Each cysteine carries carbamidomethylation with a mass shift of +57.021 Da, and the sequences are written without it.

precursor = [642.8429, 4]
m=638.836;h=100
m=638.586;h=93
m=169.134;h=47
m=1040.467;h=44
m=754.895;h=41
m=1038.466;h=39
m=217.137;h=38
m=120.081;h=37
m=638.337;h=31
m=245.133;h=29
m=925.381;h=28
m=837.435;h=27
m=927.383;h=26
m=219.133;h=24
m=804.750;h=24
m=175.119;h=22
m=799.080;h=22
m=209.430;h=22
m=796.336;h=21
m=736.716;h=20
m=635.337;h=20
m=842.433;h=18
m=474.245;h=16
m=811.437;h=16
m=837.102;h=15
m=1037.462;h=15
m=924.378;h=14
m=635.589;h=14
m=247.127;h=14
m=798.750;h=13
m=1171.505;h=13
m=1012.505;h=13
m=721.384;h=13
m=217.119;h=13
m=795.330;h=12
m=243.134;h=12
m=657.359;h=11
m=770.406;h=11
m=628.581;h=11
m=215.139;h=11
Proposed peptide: RGFSANSARLPGVSRSGFSSVSVSR
Confidence in the match: good
PTMs: none
Monoisotopic mass: 2567.3317 Da
Backbone bonds with an ion: 8 of 24
Precursor neutral mass: 2567.342 Da
Residues the ladder does not order: G2-R9, P11-V13, S14-R15, S16-F18, S19-S22, V23-S24
Fragment assignments:
m=638.836;h=100 (prec-NH3^4 M+1)
m=638.586;h=93 (prec-NH3^4)
m=169.134;h=47 (?)
m=1040.467;h=44 (?)
m=754.895;h=41 (y15^2)
m=1038.466;h=39 (?)
m=217.137;h=38 (?)
m=120.081;h=37 (imm. F)
m=638.337;h=31 (prec-H2O^4)
m=245.133;h=29 (?)
m=925.381;h=28 (?)
m=837.435;h=27 (?)
m=927.383;h=26 (?)
m=219.133;h=24 (?)
m=804.750;h=24 (y24^3)
m=175.119;h=22 (y1)
m=799.080;h=22 (b24^3 M+1)
m=209.430;h=22 (?)
m=796.336;h=21 (?)
m=736.716;h=20 (b22^3)
m=635.337;h=20 (?)
m=842.433;h=18 (b17-NH3^2)
m=474.245;h=16 (b9^2)
m=811.437;h=16 (y16^2)
m=837.102;h=15 (?)
m=1037.462;h=15 (?)
m=924.378;h=14 (?)
m=635.589;h=14 (?)
m=247.127;h=14 (?)
m=798.750;h=13 (b24^3)
m=1171.505;h=13 (?)
m=1012.505;h=13 (y10)
m=721.384;h=13 (y7)
m=217.119;h=13 (?)
m=795.330;h=12 (?)
m=243.134;h=12 (?)
m=657.359;h=11 (b13^2)
m=770.406;h=11 (b15-NH3^2)
m=628.581;h=11 (?)
m=215.139;h=11 (?)

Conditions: The specimen is from Homo sapiens. Conditions of this sample: material: stimulated saliva; extract: LysC and trypsin digest; method: nano-LC C18 reversed phase, Q Exactive HF, top12 DDA HCD. Digestion was done with trypsin. Dissociation method: HCD.